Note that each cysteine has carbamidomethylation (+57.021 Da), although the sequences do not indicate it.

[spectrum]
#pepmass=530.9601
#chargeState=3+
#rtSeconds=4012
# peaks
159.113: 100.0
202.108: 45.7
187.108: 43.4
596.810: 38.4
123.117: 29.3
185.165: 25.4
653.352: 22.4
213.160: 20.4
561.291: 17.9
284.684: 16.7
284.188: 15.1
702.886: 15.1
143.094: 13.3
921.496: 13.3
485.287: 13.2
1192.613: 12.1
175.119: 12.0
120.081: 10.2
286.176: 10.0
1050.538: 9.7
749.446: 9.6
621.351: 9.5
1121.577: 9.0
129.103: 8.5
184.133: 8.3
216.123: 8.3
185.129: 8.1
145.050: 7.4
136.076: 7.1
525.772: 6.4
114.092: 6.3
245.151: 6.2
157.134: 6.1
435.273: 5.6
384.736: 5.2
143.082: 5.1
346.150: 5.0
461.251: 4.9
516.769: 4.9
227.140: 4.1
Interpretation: SVVLAAEGDKWFLR
Confidence in the match: almost certain
Chemical formula: C74H115N19O20
Monoisotopic mass: 1589.8566 Da
Precursor error: +1.2 ppm
Intensity explained: 68%
Cleavages seen: 10 of 13
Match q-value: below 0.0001
Protein match: Uncharacterized protein (Esi_0097_0002, D7G995)
Species: Ectocarpus siliculosus
Neutral mass: 1589.858 Da
Order taken from the database: S1-V2, G8-D9, F12-L13
Peak assignments: 120.081 (immonium F); 143.082 (int AA); 157.134 (int LA-CO); 159.113 (a2); 175.119 (y1); 185.129 (int LA); 185.165 (int VL-CO); 187.108 (b2); 213.160 (int VL); 286.176 (b3); 435.273 (y3); 461.251 (y7 2+); 516.769 (y8-H2O 2+); 525.772 (y8 2+); 561.291 (y9 2+); 596.810 (y10 2+); 621.351 (y4); 653.352 (y11 2+); 702.886 (y12 2+); 749.446 (y5); 921.496 (y7); 1050.538 (y8); 1121.577 (y9); 1192.613 (y10)

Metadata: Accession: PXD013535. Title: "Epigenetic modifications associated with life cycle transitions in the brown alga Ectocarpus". Organism(s): Ectocarpus siliculosus. Sample details: strain: Ec32; material: histones from isolated nuclei; extract: acid-extracted histones, SDS-PAGE gel band, protease digest. Digestion: trypsin. Instrument = Q Exactive HF-X; fragmentation = HCD.